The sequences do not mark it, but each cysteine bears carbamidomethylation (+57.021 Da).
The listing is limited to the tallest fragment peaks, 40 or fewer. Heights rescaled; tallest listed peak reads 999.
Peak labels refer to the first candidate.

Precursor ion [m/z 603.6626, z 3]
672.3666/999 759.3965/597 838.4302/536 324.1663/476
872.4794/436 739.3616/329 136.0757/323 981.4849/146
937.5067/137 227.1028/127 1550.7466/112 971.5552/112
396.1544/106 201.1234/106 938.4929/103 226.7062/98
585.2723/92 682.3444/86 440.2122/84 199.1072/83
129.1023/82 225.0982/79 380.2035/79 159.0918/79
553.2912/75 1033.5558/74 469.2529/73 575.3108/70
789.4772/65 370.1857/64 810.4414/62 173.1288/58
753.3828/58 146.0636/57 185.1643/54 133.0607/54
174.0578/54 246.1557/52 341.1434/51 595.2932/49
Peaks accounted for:
y2	246.16
y5	575.31
y6	672.37
y7	759.40
y7^2	380.20
y8	872.48
y9	971.56
b3	341.14
b4	440.21
b5	553.29
b6	682.34
b7	739.36
b8	838.43
b9	937.51
b10-NH3	1033.56
int LS-CO	173.13
int LS	201.12
Peptide call: PQDVLEGVVLSPSLEAR - 99%
Modifications: none
Calculated monoisotopic mass: 1807.9680 Da
Share of listed intensity explained: 61%
Backbone bonds with an ion: 11 of 16

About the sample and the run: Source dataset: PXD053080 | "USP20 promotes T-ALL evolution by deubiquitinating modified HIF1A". The material is from Homo sapiens. Experimental condition: material: cell lysate immunoprecipitate; genotype: USP20-Flag overexpression; treatment: anti-Flag (USP20-Flag) pull-down. Proteins were cut into peptides with trypsin. The experiment used Orbitrap Exploris 480 as its mass spectrometer. The peak lists were processed by MaxQuant, which moves fragments of known charge to their 1+ m/z.